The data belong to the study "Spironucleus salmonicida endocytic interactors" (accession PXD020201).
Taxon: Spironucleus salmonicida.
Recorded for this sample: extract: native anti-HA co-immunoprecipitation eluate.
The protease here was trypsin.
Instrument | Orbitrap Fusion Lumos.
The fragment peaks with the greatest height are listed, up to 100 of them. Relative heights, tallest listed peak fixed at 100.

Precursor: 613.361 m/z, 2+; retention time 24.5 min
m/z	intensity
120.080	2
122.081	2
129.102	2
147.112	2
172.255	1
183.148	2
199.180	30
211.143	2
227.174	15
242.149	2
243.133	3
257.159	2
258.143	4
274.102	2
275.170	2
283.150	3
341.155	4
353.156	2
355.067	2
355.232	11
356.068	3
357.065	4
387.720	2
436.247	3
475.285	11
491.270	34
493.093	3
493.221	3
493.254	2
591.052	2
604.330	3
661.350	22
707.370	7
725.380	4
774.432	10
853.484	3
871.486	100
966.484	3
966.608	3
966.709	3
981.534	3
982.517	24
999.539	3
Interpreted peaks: 129.102 (y(1)-H2O+), 147.112 (y(1)+), 183.148 (int PI-CO), 199.180 (a(2)+), 211.143 (int PI), 227.174 (b(2)+), 242.149 (int IQ), 257.159 (y(2)-H2O+), 258.143 (y(2)-NH3+), 274.102 (int GES), 275.170 (y(2)+), 355.232 (b(3)+), 387.720 (y(7)++), 436.247 (y(8)++), 475.285 (y(4)+), 491.270 (y(9)-H2O++), 604.330 (y(5)+), 661.350 (y(6)+), 774.432 (y(7)+), 871.486 (y(8)+), 981.534 (y(9)-H2O+), 982.517 (y(9)-NH3+), 999.539 (y(9)+)
Best hit: LIQPIGESIQK
Confidence: 0.99
Also possible: n/a
Molecular formula: C55H96N14O17
Theoretical neutral mass: 1224.7078 Da
Protein: Microtubule associated protein (SS50377_11821, V6LTX3)
Taxon: Spironucleus salmonicida
Order not shown by the fragments: S8-I9